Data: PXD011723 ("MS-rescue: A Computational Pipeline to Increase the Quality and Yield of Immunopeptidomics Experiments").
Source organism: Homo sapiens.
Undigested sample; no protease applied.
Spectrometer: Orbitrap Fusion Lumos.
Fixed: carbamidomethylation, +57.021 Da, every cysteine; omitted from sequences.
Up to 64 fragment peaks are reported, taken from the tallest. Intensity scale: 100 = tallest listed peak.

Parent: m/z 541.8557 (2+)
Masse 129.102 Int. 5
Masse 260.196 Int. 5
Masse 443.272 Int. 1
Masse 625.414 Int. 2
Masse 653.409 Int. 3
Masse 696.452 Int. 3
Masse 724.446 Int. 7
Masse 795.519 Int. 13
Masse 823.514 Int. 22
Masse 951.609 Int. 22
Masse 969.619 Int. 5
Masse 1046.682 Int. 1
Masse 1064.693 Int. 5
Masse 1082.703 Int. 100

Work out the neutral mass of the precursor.
Neutral mass = 2 × (m/z − 1.00728) = 1081.697 Da.

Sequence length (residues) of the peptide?
10 residues.

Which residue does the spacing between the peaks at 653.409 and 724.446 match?
Taking the difference yields 71.037, in agreement with alanine (A), residue mass 71.037.

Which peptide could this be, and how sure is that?
1) RTGKPIAVKL - 99%

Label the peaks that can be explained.
260.196 y2, 443.272 b4, 653.409 b6, 724.446 b7, 823.514 b8, 951.609 b9, 625.414 a6, 696.452 a7, 795.519 a8, 1082.703 precursor

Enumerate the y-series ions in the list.
y2.

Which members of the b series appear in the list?
b4, b6, b7, b8 and b9.